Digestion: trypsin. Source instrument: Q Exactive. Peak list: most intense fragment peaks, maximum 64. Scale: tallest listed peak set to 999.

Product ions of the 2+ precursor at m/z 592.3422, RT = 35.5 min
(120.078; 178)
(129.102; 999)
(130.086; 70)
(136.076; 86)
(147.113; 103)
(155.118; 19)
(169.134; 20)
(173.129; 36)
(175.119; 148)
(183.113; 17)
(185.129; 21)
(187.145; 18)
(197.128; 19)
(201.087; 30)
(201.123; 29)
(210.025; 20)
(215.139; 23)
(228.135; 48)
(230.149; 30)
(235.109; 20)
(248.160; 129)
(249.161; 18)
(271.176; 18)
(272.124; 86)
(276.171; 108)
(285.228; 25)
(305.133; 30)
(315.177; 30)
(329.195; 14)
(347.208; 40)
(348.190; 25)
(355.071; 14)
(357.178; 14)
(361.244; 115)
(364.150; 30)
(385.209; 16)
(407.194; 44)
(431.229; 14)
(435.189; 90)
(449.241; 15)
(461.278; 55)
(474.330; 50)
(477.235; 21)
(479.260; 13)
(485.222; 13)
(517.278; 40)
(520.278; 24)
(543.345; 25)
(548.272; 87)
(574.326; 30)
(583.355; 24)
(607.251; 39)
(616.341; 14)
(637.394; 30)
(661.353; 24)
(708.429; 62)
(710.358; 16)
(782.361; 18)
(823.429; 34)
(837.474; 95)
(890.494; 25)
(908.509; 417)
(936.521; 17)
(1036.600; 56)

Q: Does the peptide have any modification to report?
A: None.

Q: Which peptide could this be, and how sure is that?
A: FKAEAYILTK
Estimated confidence: very strong, 99%
Not ruled out: none

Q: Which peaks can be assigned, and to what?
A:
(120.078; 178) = imm F
(129.102; 999) = y1-H2O
(130.086; 70) = y1-NH3
(136.076; 86) = imm Y
(147.113; 103) = y1
(155.118; 19) = unknown
(169.134; 20) = unknown
(173.129; 36) = unknown
(175.119; 148) = unknown
(183.113; 17) = unknown
(185.129; 21) = unknown
(187.145; 18) = int. LT-CO
(197.128; 19) = int. LT-H2O
(201.087; 30) = int. AE
(201.123; 29) = unknown
(210.025; 20) = unknown
(215.139; 23) = int. LT
(228.135; 48) = unknown
(230.149; 30) = y2-H2O
(235.109; 20) = int. AY
(248.160; 129) = y2
(249.161; 18) = unknown
(271.176; 18) = unknown
(272.124; 86) = int. AEA
(276.171; 108) = b2
(285.228; 25) = unknown
(305.133; 30) = unknown
(315.177; 30) = unknown
(329.195; 14) = b3-H2O
(347.208; 40) = b3
(348.190; 25) = int. AYI
(355.071; 14) = unknown
(357.178; 14) = unknown
(361.244; 115) = y3
(364.150; 30) = int. EAY
(385.209; 16) = unknown
(407.194; 44) = unknown
(431.229; 14) = unknown
(435.189; 90) = int. AEAY
(449.241; 15) = unknown
(461.278; 55) = int. AYIL
(474.330; 50) = y4
(477.235; 21) = int. EAYI
(479.260; 13) = unknown
(485.222; 13) = unknown
(517.278; 40) = unknown
(520.278; 24) = unknown
(543.345; 25) = unknown
(548.272; 87) = unknown
(574.326; 30) = unknown
(583.355; 24) = unknown
(607.251; 39) = unknown
(616.341; 14) = unknown
(637.394; 30) = y5
(661.353; 24) = unknown
(708.429; 62) = y6
(710.358; 16) = b6
(782.361; 18) = unknown
(823.429; 34) = b7
(837.474; 95) = y7
(890.494; 25) = y8-H2O
(908.509; 417) = y8
(936.521; 17) = b8
(1036.600; 56) = y9

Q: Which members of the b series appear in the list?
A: b2, b3, b6, b7 and b8.